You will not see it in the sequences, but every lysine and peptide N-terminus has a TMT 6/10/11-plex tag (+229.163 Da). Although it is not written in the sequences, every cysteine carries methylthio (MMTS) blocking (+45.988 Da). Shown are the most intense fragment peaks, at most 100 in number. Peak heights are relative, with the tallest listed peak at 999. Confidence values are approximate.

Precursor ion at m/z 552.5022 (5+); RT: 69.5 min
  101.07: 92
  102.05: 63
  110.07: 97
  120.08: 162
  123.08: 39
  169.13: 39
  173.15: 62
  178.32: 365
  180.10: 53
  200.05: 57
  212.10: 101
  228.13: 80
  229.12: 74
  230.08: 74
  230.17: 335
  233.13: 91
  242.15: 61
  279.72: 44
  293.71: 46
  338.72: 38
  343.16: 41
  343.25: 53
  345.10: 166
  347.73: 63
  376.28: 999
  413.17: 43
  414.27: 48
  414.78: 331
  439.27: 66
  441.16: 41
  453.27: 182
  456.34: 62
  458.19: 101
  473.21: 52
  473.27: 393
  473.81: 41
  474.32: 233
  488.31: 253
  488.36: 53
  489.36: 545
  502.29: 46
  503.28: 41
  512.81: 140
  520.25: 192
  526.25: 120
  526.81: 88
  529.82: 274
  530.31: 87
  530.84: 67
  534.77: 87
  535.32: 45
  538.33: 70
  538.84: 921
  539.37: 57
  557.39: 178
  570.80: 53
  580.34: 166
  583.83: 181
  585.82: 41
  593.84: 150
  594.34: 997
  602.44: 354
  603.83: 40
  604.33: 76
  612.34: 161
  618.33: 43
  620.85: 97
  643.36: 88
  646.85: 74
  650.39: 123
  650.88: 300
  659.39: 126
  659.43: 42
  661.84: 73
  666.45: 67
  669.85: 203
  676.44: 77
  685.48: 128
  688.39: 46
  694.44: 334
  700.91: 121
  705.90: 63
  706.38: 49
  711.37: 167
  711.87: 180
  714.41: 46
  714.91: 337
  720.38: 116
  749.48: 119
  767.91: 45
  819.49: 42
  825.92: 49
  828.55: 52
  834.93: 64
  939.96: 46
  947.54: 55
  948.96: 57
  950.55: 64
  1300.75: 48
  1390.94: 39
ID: IITHPNFNGN[Deamidated]TLDNDIM[Oxidation]LIK, strong
Modified residues: deamidation on N10 and oxidation on M17
Molecular formula: C117[13C]8H202N28[15N]2O37S
Monoisotopic mass: 2757.4777 Da
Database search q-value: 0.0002
Source protein: Trypsin (P00761)
Position in protein: 78-97
Protein's organism: Sus scrofa
Order not shown by the fragments: P5-N6, D13-D15
Marked peaks: 376.28 -> y1, 489.36 -> y2, 602.44 -> y3, 230.17 -> cleaved tag, 694.44 -> b4, 669.85 -> b10^2, 453.27 -> b6^2, 583.83 -> b8^2, 711.87 -> b11-NH3^2, 557.39 -> b3, 711.37 -> b11-H2O^2, 345.10 -> int. DND, 120.08 -> immonium F, 612.34 -> b9^2, 685.48 -> y4-CH4SO, 749.48 -> y4, 720.38 -> b11^2, 458.19 -> int. LDND, 110.07 -> immonium H, 526.81 -> b7^2, 676.44 -> b4-H2O, 666.45 -> a4, 347.73 -> b4^2, 456.34 -> b2, 539.37 -> b3-H2O, 948.96 -> b15^2, 343.25 -> b1, 473.21 -> int. PNFN, 825.92 -> b13-NH3^2, 939.96 -> b15-H2O^2, 767.91 -> b12-H2O^2, 343.16 -> int. LDN, 603.83 -> y8^2, 338.72 -> b4-H2O^2

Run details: The sample derives from Mus musculus. Experimental condition: strain: C57BL/6J; material: quadriceps muscle; extract: TiO2 phosphopeptide enrichment (acetyl-lysine flow-through); sex: female; mixed groups: young, aged, aged + Corylin, pooled reference. Protease used: trypsin. Spectra were acquired on Orbitrap Fusion Lumos.